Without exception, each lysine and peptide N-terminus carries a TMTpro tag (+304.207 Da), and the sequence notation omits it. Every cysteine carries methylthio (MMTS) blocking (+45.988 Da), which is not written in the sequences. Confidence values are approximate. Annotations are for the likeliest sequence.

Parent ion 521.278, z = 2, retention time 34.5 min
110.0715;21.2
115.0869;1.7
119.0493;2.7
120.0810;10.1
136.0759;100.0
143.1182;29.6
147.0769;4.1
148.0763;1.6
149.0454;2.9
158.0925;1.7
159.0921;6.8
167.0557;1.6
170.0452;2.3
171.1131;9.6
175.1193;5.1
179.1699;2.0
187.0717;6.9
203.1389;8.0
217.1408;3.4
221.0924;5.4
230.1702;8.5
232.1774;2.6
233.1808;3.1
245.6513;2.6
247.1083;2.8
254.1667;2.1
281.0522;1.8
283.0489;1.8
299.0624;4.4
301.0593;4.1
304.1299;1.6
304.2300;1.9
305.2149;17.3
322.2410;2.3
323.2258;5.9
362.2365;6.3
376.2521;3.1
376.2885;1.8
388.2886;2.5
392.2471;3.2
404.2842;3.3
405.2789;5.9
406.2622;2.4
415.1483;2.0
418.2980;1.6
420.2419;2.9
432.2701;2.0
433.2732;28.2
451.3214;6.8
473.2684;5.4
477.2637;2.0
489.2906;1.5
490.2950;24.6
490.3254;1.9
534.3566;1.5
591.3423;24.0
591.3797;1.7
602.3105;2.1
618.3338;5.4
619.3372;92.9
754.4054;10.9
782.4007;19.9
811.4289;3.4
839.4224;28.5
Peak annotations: y2 = 203.14, b1 = 433.27, b2 = 490.30, b3 = 619.34, b4 = 782.40, b5 = 839.42, b2-NH3 = 473.27, b3-NH3 = 602.31, a1 = 405.28, a3 = 591.34, a4 = 754.41, a5 = 811.43, internal GL-CO = 143.12, internal GL = 171.11, internal GE = 187.07, internal YG = 221.09, immonium Y = 136.08, intact tag = 305.21
Peptide: QGEYGLA [85%]; else another sequence or form [15%]
Mods: only the fixed ones; Protein: Acetyl-CoA acetyltransferase, mitochondrial (ACAT1, P24752)

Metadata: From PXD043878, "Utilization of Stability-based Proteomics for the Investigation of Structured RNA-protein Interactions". The sample was obtained from Homo sapiens. Proteins were subjected to digestion with trypsin. MS2 spectra: HCD, acquired on Orbitrap Exploris 480.